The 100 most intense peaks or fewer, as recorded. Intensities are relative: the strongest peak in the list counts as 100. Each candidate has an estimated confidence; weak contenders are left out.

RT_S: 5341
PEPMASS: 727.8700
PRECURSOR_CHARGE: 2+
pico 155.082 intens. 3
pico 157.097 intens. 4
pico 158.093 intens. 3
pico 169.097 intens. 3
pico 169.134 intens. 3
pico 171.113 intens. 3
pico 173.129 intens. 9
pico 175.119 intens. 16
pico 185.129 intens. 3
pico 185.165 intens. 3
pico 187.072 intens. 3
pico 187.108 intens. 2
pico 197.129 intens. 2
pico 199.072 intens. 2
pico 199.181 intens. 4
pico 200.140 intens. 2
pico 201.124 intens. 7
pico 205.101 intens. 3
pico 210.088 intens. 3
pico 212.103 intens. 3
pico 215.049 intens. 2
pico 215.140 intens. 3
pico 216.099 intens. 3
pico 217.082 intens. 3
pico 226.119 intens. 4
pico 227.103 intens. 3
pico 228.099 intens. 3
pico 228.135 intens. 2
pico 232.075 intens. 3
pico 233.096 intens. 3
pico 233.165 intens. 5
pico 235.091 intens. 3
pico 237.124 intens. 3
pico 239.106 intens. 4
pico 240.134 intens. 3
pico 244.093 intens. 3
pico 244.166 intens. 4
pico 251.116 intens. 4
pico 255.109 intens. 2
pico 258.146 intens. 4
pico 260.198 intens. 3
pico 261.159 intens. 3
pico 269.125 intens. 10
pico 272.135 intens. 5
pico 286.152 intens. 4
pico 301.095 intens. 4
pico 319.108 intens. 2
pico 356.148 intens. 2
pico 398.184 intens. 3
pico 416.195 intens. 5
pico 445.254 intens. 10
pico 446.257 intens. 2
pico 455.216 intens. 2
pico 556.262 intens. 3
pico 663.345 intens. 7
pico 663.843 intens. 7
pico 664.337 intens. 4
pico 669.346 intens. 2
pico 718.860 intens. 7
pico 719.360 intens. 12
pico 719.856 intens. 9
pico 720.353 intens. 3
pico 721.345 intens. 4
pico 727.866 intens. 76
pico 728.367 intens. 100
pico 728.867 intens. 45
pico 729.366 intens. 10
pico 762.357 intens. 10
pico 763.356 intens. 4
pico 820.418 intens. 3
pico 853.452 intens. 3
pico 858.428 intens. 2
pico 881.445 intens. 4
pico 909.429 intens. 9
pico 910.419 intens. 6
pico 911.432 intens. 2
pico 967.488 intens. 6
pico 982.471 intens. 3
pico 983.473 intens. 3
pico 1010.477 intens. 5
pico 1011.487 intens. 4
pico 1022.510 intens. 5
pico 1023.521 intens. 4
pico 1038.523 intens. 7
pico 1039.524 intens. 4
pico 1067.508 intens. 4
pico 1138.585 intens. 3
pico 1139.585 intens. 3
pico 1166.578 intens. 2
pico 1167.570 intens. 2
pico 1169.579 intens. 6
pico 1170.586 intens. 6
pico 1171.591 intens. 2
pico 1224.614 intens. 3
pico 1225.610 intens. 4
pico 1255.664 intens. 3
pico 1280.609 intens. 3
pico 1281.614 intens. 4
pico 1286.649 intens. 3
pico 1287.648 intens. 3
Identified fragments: 175.119 y1, 445.254 y4, 762.357 y7, 909.429 y8, 455.216 y8(2+), 1022.510 y9, 1169.579 y10, 663.345 y11(2+), 286.152 b2, 881.445 b7, 1010.477 b8, 1067.508 b9, 1166.578 b10, 1280.609 b11, 158.093 y1-NH3, 272.135 y2-NH3, 269.125 b2-NH3, 416.195 b3-NH3, 718.860 prec-H2O(2+), 719.360 prec-NH3(2+), 727.866 prec(2+), 446.257 y4 isotope, 663.843 y11(2+) isotope, 719.856 prec-NH3(2+) isotope, 720.353 prec-NH3(2+) 2nd isotope, 728.367 prec(2+) isotope, 728.867 prec(2+) 2nd isotope, 729.366 prec(2+) 3rd isotope, 763.356 y7 isotope, 1011.487 b8 isotope, 1023.521 y9 isotope, 1170.586 y10 isotope, 1171.591 y10 2nd isotope, 1281.614 b11 isotope
Best candidate: ERFLFGMEGVNR
ID confidence: confident
PTMs: none
Chemical formula: C64H99N19O18S
Calculated monoisotopic mass: 1453.7136 Da
Share of listed intensity explained: 65%
Bond coverage: 10 of 11
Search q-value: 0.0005
Neutral mass: 1453.725 Da
Order not shown by the fragments: G6-M7

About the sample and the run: Digestion of the proteins employed trypsin. These spectra were measured on Q Exactive.